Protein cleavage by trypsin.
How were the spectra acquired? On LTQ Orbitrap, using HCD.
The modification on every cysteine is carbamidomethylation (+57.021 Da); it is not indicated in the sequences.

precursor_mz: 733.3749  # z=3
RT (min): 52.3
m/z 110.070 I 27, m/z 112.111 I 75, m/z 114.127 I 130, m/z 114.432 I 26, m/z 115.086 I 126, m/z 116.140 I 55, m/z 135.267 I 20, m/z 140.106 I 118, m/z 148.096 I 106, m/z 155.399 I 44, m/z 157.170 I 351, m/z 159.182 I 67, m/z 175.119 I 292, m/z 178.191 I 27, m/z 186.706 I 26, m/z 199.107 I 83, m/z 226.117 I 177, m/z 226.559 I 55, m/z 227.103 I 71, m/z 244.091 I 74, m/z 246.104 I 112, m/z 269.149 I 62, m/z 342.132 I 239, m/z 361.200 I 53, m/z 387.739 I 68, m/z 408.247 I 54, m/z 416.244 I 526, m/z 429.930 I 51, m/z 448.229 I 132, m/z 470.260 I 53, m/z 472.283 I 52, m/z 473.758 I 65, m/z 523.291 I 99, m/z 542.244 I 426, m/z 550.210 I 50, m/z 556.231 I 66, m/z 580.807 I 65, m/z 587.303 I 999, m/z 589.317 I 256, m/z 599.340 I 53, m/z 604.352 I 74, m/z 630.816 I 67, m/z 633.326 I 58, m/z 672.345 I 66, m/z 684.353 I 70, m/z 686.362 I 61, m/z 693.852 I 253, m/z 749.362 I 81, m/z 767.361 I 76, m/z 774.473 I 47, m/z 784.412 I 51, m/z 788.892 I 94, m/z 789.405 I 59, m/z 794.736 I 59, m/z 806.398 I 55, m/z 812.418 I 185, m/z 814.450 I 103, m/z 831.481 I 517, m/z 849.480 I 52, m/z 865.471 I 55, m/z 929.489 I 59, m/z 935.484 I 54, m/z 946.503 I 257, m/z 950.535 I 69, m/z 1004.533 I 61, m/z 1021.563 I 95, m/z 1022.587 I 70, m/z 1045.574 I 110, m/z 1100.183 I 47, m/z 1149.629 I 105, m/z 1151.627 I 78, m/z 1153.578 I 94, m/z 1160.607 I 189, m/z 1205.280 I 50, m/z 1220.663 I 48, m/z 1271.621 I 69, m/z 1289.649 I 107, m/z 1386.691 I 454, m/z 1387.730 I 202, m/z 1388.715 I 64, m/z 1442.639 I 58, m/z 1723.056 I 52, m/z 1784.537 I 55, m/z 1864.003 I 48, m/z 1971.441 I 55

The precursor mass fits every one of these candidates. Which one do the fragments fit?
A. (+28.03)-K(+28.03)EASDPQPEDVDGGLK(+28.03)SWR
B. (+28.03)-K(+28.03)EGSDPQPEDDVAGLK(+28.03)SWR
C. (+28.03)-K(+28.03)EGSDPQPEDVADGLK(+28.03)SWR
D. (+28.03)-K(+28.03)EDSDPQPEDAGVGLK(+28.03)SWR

(+28.03)-K(+28.03)EASDPQPEDVDGGLK(+28.03)SWR (A). Number of matched b and y ions: 22 for A, 6 for B, 6 for C and 7 for D.

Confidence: good, 90%
Interpreted peaks: 175.119 (y_1), 361.200 (y_2), 448.229 (y_3), 604.352 (y_4), 774.473 (y_6), 387.739 (y_6^2), 831.481 (y_7), 416.244 (y_7^2), 946.503 (y_8), 473.758 (y_8^2), 1045.574 (y_9), 523.291 (y_9^2), 1160.607 (y_10), 580.807 (y_10^2), 1289.649 (y_11), 1386.691 (y_12), 693.852 (y_12^2), 806.398 (y_14^2), 472.283 (b_4), 587.303 (b_5), 684.353 (b_6), 812.418 (b_7), 814.450 (y_7-NH3), 929.489 (y_8-NH3), 1271.621 (y_11-H2O), 749.362 (y_13-NH3^2), 788.892 (b_15-H2O^2), 157.170 (a_1), 199.107 (PE-CO internal), 226.117 (PQ internal), 227.103 (PE internal), 342.132 (PED internal)